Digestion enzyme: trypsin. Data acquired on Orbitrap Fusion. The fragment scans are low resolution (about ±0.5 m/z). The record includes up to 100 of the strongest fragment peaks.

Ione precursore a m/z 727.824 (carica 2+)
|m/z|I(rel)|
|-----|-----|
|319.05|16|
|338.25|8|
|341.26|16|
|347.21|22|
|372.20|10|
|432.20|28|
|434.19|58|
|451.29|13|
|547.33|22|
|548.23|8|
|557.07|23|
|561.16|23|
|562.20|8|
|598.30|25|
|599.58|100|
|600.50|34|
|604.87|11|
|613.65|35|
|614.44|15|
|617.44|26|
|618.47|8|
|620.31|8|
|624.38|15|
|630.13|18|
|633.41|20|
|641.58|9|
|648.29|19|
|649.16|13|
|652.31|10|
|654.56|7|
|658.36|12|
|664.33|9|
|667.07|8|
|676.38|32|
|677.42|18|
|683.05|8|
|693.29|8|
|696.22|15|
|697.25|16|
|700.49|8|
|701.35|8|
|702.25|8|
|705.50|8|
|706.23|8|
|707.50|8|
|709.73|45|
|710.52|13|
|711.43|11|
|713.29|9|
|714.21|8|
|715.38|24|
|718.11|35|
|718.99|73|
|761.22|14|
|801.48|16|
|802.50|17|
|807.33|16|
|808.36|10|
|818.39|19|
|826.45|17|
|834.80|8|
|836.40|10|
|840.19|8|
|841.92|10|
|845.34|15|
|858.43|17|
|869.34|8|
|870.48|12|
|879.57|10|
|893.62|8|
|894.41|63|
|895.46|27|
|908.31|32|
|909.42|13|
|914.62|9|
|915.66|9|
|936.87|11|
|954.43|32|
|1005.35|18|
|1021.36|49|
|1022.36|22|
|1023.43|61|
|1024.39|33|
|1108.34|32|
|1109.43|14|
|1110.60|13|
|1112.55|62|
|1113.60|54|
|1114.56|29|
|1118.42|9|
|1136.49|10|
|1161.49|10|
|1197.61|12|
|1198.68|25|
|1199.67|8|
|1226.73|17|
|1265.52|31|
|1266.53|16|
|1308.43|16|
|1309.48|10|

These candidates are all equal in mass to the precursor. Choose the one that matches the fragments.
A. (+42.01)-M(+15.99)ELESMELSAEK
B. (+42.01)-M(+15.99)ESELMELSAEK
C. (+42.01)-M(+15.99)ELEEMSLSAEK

Option A: (+42.01)-M(+15.99)ELESMELSAEK. Matched b and y ions: 19 for A, 15 for B and 15 for C.

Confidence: 99%
Peak identities: p-H2O++ = 718.99, y8 = 894.41, y9 = 1023.43, y4 = 434.19, b8 = 1021.36, y9 13C = 1024.39, b7 = 908.31, y6 = 676.38, b9 = 1108.34, y11 = 1265.52, b3 = 432.20, y8 13C = 895.46, b4 = 561.16, y5 = 547.33, y3 = 347.21, b8 13C = 1022.36, y11++ = 633.41, b5 = 648.29, y6 13C = 677.42, b5-H2O = 630.13, y11 13C = 1266.53, y7 = 807.33, b11 = 1308.43, b2 = 319.05, b6-H2O = 761.22, b9 13C = 1109.43, b7 13C = 909.42, y10 = 1136.49, y7 13C = 808.36, b11 13C = 1309.48, b10-H2O = 1161.49, y5 13C = 548.23, b4 13C = 562.20, a5 = 620.31